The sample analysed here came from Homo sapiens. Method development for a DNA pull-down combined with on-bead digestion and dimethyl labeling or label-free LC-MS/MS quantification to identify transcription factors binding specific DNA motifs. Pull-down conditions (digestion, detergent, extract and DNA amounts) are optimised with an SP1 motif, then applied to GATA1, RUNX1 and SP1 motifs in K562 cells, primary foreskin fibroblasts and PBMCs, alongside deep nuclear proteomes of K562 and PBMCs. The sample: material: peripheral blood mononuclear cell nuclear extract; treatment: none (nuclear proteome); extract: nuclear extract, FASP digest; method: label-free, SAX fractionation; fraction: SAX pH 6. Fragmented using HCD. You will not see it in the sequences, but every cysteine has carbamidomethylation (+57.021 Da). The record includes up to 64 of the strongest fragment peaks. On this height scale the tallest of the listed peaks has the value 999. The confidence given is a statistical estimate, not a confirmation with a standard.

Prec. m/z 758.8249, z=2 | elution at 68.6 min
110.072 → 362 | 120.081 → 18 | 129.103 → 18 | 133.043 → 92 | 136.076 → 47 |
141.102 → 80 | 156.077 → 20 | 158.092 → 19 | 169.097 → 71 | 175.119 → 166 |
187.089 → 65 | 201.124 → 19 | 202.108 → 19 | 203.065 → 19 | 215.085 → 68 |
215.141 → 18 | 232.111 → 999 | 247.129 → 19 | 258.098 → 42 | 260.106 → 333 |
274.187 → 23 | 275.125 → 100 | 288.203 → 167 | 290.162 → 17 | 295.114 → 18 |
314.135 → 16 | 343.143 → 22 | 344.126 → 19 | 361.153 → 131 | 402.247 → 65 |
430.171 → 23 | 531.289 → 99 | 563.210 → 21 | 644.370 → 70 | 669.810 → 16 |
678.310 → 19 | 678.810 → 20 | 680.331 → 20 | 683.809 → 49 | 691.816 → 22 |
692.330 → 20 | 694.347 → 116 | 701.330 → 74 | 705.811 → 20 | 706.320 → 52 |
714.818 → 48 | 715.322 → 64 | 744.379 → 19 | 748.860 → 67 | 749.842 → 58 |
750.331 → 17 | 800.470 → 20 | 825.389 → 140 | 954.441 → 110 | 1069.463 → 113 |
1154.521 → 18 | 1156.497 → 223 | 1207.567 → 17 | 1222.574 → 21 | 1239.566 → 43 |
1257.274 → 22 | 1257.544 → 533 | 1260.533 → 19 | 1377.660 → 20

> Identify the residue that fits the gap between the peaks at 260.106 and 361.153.
The gap comes to 101.047. The residue that fits is threonine (T), residue mass 101.048.

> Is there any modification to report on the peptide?
The answer is no.

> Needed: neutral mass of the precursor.
The m/z less the proton mass (1.00728), all multiplied by 2, is 1515.635 Da.

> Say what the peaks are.
175.119 (y1), 274.187 (y2), 402.247 (y3), 531.289 (y4), 694.347 (y5), 825.389 (y6), 954.441 (y7), 1069.463 (y8), 1156.497 (y9), 1257.544 (y10), 678.810 (y11(2+)), 260.106 (b2), 361.153 (b3), 563.210 (b5), 158.092 (y1-NH3), 669.810 (y11-H2O(2+)), 343.143 (b3-H2O), 430.171 (b4-H2O), 133.043 (a1), 232.111 (a2), 201.124 (internal VT), 203.065 (internal SD), 295.114 (internal MY), 136.076 (imm(Y))

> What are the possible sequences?
CVTSDEMYEQVR (confidence 0.99)

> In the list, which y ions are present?
y1, y2, y3, y4, y5, y6, y7, y8, y9, y10 and y11.